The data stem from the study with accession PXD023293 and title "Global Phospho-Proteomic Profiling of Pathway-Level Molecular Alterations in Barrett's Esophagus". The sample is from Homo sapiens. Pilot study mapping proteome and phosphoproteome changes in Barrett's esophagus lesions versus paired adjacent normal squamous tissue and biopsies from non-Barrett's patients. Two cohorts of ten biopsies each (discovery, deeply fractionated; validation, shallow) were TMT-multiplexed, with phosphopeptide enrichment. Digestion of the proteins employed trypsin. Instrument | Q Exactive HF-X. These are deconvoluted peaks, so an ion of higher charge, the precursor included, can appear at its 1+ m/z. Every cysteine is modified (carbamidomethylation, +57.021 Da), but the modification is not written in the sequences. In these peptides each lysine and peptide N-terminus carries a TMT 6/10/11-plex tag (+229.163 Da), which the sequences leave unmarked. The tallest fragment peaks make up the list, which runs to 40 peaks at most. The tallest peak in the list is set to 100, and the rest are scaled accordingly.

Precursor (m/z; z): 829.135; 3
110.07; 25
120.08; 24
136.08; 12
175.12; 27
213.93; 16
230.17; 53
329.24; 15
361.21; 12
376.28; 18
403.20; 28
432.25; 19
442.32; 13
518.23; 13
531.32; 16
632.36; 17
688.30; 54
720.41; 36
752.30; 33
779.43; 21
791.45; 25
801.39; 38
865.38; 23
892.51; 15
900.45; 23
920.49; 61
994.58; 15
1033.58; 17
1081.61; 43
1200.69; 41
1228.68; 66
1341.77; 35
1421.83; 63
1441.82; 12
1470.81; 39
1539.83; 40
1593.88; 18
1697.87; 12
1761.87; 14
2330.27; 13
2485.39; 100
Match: MAVTFIGN[Deamidated]STAIQELFKR (0.85)
PTMs: deamidation on N8
Molecular formula: C107[13C]8H187N25[15N]2O31S
Theoretical neutral mass: 2484.3816 Da
Matched intensity: 33%
Cleavages seen: 8 of 17
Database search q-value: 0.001
From protein: Tubulin beta chain (TUBB, P07437)
Protein positions: 363-380
Observed mass: 2484.383 Da
Order taken from the database: G7-N8, S9-K17
Labelled peaks: 120.08: Imm-F | 175.12: y1 | 230.17: tag ion | 361.21: b1 | 432.25: b2 | 531.32: b3 | 632.36: b4 | 779.43: b5 | 892.51: b6 | 1421.83: y10 | 1593.88: y12 | 2485.39: parent